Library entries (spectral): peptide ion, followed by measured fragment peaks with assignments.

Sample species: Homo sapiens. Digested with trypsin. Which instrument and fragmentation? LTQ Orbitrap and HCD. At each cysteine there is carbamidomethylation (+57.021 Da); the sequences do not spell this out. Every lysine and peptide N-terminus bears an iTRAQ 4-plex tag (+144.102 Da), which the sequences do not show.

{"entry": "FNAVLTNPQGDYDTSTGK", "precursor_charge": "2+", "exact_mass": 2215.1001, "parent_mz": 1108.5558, "peakList": {"101.09": 39, "120.08": [21, "imm. F"], "126.05": 36, "127.09": 16, "136.08": [22, "imm. Y"], "138.05": 128, "143.08": 26, "145.11": [115, "cleaved tag"], "167.08": 17, "168.06": 17, "171.08": 51, "175.12": 18, "226.12": [26, "int PQ"], "264.18": [23, "a1"], "291.21": [135, "y1"], "292.18": [98, "b1"], "348.23": [178, "y2"], "378.22": [20, "a2"], "381.14": 17, "398.17": [22, "int PQGD"], "404.30": 27, "406.22": [485, "b2"], "433.27": 18, "449.26": 203, "449.29": [60, "y3"], "477.26": [999, "b3"], "531.30": 27, "536.31": [170, "y4"], "548.33": [186, "a4"], "576.32": [479, "b4"], "637.36": [245, "y5"], "657.32": 16, "689.41": [200, "b5"], "746.43": 15, "752.39": [44, "y6"], "772.45": [88, "b6-H2O"], "790.46": [19, "b6"], "904.50": [16, "b7"], "915.45": [27, "y7"], "1102.81": 16}}
Posterior probability: 99%

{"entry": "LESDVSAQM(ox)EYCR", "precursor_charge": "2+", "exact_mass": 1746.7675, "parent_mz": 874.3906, "peakList": {"112.05": 38, "136.07": [51, "imm. Y"], "145.11": [274, "cleaved tag"], "158.09": [31, "y1-NH3"], "171.08": 28, "175.12": [56, "y1"], "181.10": 28, "230.20": [46, "a1"], "231.95": 27, "258.19": [85, "b1"], "335.15": [54, "y2"], "356.66": 26, "359.24": [39, "a2"], "378.25": 28, "387.24": [97, "b2"], "428.68": 27, "428.72": 27, "428.75": 29, "446.27": [61, "a3"], "456.26": [116, "b3-H2O"], "465.28": 57, "474.27": [132, "b3"], "481.19": [27, "y3-NH3"], "498.21": [148, "y3"], "571.28": [80, "b4-H2O"], "589.29": [999, "b4"], "627.25": [74, "y4"], "660.37": [66, "a5"], "688.36": [220, "b5"], "710.29": [72, "y5-CH4SO"], "757.38": [56, "b6-H2O"], "757.56": 28, "775.39": [50, "b6"], "799.38": 35, "828.43": [26, "b7-H2O"], "842.39": [86, "prec-CH4SO++"], "996.42": [48, "y8-CH4SO"], "1332.18": 28, "1347.71": 27, "1710.21": 26}}
Posterior probability: 99%

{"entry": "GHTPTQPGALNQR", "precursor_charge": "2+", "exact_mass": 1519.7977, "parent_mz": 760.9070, "peakList": {"101.09": 123, "110.07": [483, "imm. H"], "155.08": [125, "int PG"], "166.10": 93, "167.09": 97, "175.12": [178, "y1"], "181.10": 108, "193.11": 123, "202.13": [95, "b1"], "226.12": [132, "int QP"], "286.15": [91, "y2-NH3"], "291.22": 119, "303.18": [138, "y2"], "311.20": [295, "a2"], "329.19": 103, "339.19": [309, "b2"], "348.24": 89, "394.23": 238, "396.21": 494, "400.19": [85, "y3-NH3"], "412.24": [208, "a3"], "417.22": [145, "y3"], "422.23": [766, "b3-H2O"], "461.28": 100, "516.33": 114, "518.80": 120, "530.31": [101, "y4"], "573.35": 130, "651.34": [245, "y12-H2O++"], "658.36": [119, "y6"], "662.83": 144, "695.38": 85, "738.39": [143, "y7-NH3"], "739.39": 150, "748.39": [139, "b6-H2O"], "751.90": [764, "prec-H2O++"], "755.41": [999, "y7"], "766.40": [159, "b6"], "783.41": 100, "1081.57": [289, "y10"]}}
Posterior probability: 99%